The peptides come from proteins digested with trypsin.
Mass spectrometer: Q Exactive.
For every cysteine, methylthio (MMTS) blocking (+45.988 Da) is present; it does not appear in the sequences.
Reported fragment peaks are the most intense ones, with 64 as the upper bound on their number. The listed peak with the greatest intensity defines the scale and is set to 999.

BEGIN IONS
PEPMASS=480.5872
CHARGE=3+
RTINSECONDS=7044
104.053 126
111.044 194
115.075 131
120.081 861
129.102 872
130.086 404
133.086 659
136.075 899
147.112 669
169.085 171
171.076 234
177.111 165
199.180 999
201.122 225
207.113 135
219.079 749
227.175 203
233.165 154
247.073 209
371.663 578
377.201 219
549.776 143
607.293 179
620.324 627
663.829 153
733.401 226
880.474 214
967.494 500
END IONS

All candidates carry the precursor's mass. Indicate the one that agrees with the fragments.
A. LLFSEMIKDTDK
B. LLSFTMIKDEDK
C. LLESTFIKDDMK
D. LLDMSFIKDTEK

Candidate D. How many b and y ions does each candidate match? 4 for A, 4 for B, 4 for C and 9 for D.

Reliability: very strong, 99%
Identified fragments: 104.053 = immonium M | 120.081 = immonium F | 129.102 = y1-H2O | 130.086 = y1-NH3 | 147.112 = y1 | 199.180 = a2 | 219.079 = internal MS | 227.175 = b2 | 247.073 = internal DM | 377.201 = y3 | 549.776 = y9^2 | 607.293 = y10^2 | 620.324 = y5 | 663.829 = y11^2 | 733.401 = y6 | 880.474 = y7